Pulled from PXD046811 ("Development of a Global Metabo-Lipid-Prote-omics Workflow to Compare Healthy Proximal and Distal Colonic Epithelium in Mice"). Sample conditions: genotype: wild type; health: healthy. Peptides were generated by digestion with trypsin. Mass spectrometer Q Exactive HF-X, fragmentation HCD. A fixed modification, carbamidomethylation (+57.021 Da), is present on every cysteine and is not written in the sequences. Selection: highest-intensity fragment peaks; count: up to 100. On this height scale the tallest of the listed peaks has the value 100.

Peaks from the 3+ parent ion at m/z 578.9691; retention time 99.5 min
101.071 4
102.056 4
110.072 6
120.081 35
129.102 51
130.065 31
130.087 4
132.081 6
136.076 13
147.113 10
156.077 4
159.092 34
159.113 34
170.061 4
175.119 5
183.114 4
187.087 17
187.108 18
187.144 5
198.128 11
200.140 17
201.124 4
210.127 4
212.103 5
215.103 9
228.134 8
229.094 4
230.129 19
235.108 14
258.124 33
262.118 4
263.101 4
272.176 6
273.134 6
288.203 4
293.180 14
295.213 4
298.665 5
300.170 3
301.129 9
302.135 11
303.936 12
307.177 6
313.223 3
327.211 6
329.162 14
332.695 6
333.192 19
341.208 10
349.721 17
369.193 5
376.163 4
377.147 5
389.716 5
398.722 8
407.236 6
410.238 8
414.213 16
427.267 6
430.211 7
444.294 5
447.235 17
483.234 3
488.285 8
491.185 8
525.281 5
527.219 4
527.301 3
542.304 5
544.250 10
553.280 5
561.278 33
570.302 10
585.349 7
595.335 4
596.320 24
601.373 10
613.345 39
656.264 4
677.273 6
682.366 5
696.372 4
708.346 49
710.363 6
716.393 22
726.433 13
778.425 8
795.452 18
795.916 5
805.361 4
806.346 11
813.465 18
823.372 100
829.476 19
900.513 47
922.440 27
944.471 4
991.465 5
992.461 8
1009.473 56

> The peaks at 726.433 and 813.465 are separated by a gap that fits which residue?
The two peaks differ by 87.032; this matches serine (S), residue mass 87.032.

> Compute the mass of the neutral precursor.
Using (m/z − 1.00728) × 3, the mass is 1733.885 Da.

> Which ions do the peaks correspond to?
823.37 (y6); 1009.47 (y8); 129.10 (y1-H2O); 708.35 (y5); 613.35 (b5); 120.08 (immonium F); 159.11 (int SV-CO); 159.09 (immonium W); 561.28 (y4); 922.44 (y7); 596.32 (b5-NH3); 333.19 (y2); 813.47 (b7); 187.11 (int SV); 795.45 (b7-H2O); 200.14 (b2); 447.24 (y3); 414.21 (int LNW); 235.11 (int DF-CO); 726.43 (b6); 806.35 (y6-NH3); 302.14 (int SVD); 147.11 (y1); 544.25 (y4-NH3); 301.13 (int NW); 215.10 (int VD); 398.72 (b7-NH3++); 491.19 (int DFNN); 228.13 (int LN); 410.24 (b4-NH3); 430.21 (y3-NH3); 585.35 (a5); 427.27 (b4); 407.24 (b7++); 272.18 (int WL-CO); 307.18 (b5++); 273.13 (int NW-CO); 991.47 (y8-H2O); 298.67 (b5-NH3++); 377.15 (int DFN); 130.09 (y1-NH3); 229.09 (int NN); 295.21 (b3-H2O); 201.12 (int LS); 595.34 (b5-H2O); 805.36 (y6-H2O); 262.12 (int FN); 376.16 (int FNN); 263.10 (int DF); 183.11 (b2-NH3); 313.22 (b3); 527.30 (int LNWL); 300.17 (int WL)

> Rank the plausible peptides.
AKLNWLSVDFNNWK [99%]
Looks chimeric with: AWALDIAELR (2+), giving 175.12 (y1); 258.12 (b2); 288.20 (y2); 329.16 (b3); 488.29 (y4); 716.39 (y6); 829.48 (y7); 900.51 (y8)